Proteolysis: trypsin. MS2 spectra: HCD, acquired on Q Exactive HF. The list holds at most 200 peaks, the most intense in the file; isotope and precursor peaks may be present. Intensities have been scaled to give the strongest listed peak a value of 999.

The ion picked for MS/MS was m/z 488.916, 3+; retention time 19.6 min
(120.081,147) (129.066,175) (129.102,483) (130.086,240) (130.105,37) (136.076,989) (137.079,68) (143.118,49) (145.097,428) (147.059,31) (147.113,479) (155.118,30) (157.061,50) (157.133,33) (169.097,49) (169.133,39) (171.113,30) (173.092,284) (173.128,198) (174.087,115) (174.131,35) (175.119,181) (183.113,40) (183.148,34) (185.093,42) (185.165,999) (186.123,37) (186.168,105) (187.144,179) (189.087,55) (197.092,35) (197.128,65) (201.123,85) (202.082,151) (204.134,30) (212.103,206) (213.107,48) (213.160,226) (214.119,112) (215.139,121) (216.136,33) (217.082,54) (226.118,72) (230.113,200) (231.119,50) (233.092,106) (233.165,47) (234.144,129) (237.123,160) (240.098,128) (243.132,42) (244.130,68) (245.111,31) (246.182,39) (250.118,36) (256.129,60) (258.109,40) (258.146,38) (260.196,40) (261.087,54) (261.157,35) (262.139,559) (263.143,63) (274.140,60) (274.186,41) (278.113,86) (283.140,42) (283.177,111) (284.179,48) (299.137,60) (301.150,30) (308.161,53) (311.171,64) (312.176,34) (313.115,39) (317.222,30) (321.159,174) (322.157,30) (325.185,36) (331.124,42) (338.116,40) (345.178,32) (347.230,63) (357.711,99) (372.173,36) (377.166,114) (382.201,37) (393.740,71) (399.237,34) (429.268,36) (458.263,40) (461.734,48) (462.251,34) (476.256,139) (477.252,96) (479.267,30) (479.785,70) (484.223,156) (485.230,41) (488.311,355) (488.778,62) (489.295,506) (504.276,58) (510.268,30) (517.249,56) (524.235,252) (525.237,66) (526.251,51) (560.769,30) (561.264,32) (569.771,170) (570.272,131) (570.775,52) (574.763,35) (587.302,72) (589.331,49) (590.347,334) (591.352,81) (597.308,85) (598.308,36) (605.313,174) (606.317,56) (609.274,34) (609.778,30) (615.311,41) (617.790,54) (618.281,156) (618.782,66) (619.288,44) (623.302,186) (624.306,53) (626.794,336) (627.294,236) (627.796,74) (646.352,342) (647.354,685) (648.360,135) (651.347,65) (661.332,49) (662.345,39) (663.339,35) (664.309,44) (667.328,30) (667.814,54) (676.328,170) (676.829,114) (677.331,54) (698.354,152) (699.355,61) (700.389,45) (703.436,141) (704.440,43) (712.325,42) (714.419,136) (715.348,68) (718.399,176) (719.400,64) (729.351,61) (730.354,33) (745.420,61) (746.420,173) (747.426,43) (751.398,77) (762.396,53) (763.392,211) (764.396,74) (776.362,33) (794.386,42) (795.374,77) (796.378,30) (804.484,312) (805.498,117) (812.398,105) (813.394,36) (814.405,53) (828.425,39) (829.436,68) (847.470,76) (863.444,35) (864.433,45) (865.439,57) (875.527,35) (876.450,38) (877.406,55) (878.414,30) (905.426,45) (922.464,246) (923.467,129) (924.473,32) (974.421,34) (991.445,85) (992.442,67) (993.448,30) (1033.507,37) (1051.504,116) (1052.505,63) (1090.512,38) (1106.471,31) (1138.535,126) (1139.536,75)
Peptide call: IVNSEGNKVFDDK
P(correct): 0.99
Other contenders: -
Modifications: none; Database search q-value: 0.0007; Neutral mass: 1463.726 Da; Residues the ladder does not order: none
Fragment assignments:
y1	147.11
y2	262.14
y3	377.17
y3++	189.09
y4	524.24
y5	623.30
y6	751.40
y7	865.44
y8	922.46
y8++	461.73
y9	1051.50
y9++	526.25
y10	1138.54
y10++	569.77
y11++	626.79
y12++	676.33
b2	213.16
y1-H2O	129.10
y1-NH3	130.09
y2-H2O	244.13
y2-NH3	245.11
y9-H2O++	517.25
y10-H2O++	560.77
y10-NH3++	561.26
y11-H2O++	617.79
y11-NH3++	618.28
y12-H2O++	667.33
y12-NH3++	667.81
b9-H2O++	462.25
a2	185.17
int(VNS-H2O)	283.14
int(VNS)	301.15
int(NSE-H2O)	313.12
int(NSE)	331.12
int(GNKV)	399.24
F immonium	120.08
y1-H2O iso1	130.11
a2 iso1	186.17
y2 iso1	263.14
y4 iso1	525.24
y10++ iso1	570.27
y10++ iso2	570.78
y11-NH3++ iso1	618.78
y11-NH3++ iso2	619.29
y5 iso1	624.31
y11++ iso1	627.29
y11++ iso2	627.80
y12++ iso1	676.83
y12++ iso2	677.33
y8 iso1	923.47
y8 iso2	924.47
y9 iso1	1052.51
y10 iso1	1139.54